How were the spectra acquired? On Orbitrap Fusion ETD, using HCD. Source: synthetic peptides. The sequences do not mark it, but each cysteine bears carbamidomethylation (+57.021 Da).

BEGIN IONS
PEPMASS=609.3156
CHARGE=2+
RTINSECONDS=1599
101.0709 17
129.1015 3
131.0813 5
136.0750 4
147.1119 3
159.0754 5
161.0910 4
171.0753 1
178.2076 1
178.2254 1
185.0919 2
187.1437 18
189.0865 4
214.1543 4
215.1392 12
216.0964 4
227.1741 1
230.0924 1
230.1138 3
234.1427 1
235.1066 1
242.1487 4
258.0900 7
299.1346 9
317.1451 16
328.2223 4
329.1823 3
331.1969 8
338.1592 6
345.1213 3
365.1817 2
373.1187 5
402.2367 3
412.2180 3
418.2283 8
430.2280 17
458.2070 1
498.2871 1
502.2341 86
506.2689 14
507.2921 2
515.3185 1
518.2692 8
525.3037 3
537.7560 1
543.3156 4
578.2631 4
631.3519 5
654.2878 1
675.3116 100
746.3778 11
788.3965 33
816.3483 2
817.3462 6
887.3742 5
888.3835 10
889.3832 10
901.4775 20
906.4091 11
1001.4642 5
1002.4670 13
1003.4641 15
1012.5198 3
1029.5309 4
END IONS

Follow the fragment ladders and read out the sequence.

The neutral mass calculated from the precursor m/z 609.3156 and charge 2+ is 1216.617 Da.

The y-ion series, read from the C-terminus, with a start of 19.018 (water plus a proton):
y1 147.1119: +128.0941 = K
y2 234.1427: +87.0308 = S
y3 331.1969: +97.0542 = P
y4 418.2283: +87.0314 = S
y5 578.2631: +160.0348 = C(+57.02)
y6 675.3116: +97.0485 = P
y7 788.3965: +113.0849 = L/I
y8 901.4775: +113.0810 = L/I
y9 1029.5309: +128.0534 = Q
MH+ minus the last y ion: 188.09 = a gap (could be S + T, in either order)

b series read N-terminus first; origin at a proton (1.007):
b2 189.0865: +188.0792 = a gap (could be G + M, or S + T, in either order)
b3 317.1451: +128.0586 = Q
b4 430.2280: +113.0829 = L/I
b5 543.3156: +113.0876 = L/I

These singly charged ions give only part of the sequence: [188.0792]QLLPCSPSK. Each L may be isoleucine.

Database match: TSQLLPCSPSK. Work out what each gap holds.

Gap 188.0792 -> TS (188.080)
Whole peptide: calculated 1216.612 Da, measured 1216.617.

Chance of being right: 0.99
Peak assignments: 101.07: imm Q | 129.10: y1-H2O | 147.11: y1 | 161.09: a2 | 171.08: b2-H2O | 185.09: int SP | 189.09: b2 | 214.15: int QL-CO | 216.10: int SQ | 227.17: int LL | 230.09: int PC-CO | 234.14: y2 | 242.15: int QL | 258.09: int PC | 299.13: b3-H2O | 317.15: b3 | 329.18: int SQL | 331.20: y3 | 338.16: y6++ | 345.12: int PCS | 402.24: a4 | 412.22: b4-H2O | 418.23: y4 | 430.23: b4 | 458.21: int LPCS | 506.27: y9-H2O++ | 515.32: a5 | 525.30: b5-H2O | 543.32: b5 | 578.26: y5 | 675.31: y6 | 788.40: y7 | 901.48: y8 | 1012.52: y9-NH3 | 1029.53: y9